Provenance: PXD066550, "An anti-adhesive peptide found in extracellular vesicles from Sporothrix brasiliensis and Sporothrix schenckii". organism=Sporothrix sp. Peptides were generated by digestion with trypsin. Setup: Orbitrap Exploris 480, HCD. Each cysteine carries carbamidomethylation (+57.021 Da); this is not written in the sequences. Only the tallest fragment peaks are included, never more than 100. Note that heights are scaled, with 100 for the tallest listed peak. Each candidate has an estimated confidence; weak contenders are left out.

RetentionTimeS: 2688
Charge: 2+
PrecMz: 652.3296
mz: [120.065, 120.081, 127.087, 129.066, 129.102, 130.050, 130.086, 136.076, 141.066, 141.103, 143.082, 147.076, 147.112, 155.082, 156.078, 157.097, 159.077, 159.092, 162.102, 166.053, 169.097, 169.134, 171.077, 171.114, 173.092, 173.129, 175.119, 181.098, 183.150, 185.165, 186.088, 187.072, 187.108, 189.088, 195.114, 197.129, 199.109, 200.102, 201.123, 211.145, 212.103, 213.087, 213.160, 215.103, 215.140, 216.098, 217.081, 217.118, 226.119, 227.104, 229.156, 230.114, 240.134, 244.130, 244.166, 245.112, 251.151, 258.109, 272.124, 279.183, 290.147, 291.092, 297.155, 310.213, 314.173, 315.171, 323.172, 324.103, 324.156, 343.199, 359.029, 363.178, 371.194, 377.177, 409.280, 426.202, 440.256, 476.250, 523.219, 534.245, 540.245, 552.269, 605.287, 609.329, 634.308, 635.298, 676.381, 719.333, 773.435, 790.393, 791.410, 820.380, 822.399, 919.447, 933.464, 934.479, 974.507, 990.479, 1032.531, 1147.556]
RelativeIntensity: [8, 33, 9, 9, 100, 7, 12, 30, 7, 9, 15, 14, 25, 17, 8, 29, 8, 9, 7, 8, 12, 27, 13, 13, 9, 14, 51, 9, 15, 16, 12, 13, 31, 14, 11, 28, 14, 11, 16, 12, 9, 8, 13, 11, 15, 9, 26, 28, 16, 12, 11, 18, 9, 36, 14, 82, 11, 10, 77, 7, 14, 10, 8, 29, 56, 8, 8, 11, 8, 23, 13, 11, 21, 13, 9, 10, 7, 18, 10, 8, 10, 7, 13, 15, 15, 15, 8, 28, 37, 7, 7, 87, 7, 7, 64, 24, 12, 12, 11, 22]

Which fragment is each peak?
129.102 a2 | 157.097 b2 | 175.119 y1 | 244.130 a3 | 272.124 b3 | 290.147 y2 | 314.173 internal-VDV | 343.199 a4 | 371.194 b4 | 377.177 y3 | 476.250 y4 | 605.287 y5 | 719.333 y6 | 820.380 y7 | 933.464 y8 | 1032.531 y9 | 1147.556 y10

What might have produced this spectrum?
- GVDVITNEVSN(deam)R	very strong, 99%

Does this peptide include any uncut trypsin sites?
There are none.

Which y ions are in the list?
y1, y2, y3, y4, y5, y6, y7, y8, y9 and y10.

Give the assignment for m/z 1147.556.
At m/z 1147.556 the ion is y10, which denotes the last 10 residues (DVITNEVSNR), charge 1+.